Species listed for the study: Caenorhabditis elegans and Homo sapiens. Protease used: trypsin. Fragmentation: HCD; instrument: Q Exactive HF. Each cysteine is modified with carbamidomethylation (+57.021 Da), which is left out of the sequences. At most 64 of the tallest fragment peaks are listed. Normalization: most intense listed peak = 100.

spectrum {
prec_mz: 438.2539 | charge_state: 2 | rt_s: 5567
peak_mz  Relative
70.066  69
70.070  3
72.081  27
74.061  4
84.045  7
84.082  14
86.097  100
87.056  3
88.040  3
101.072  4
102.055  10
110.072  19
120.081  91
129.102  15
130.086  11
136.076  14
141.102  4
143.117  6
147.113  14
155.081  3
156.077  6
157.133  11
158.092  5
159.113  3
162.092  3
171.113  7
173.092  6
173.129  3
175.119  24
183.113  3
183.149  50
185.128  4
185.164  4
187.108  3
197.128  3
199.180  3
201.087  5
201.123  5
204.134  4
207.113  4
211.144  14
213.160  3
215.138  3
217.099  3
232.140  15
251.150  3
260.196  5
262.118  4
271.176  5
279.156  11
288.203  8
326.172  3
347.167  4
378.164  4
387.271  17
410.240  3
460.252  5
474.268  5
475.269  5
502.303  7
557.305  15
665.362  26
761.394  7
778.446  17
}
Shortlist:
* PLYDVLR | firm
Mods: none
Calculated monoisotopic mass: 874.4913 Da
Mass error: +2.3 ppm
Bond coverage: 6 of 6
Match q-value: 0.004
Organism: Caenorhabditis elegans
Peak annotations: {"y1": 175.119, "y2": 288.203, "y3": 387.271, "y4": 502.303, "y5": 665.362, "y6": 778.446, "b2": 211.144, "y1-NH3": 158.092, "y2-NH3": 271.176, "a2": 183.149, "internal-VL-CO": 185.164, "internal-VL": 213.160, "internal-YDV": 378.164, "imm P": 70.066, "imm V": 72.081, "imm L/I": 86.097, "imm D": 88.040, "imm Y": 136.076}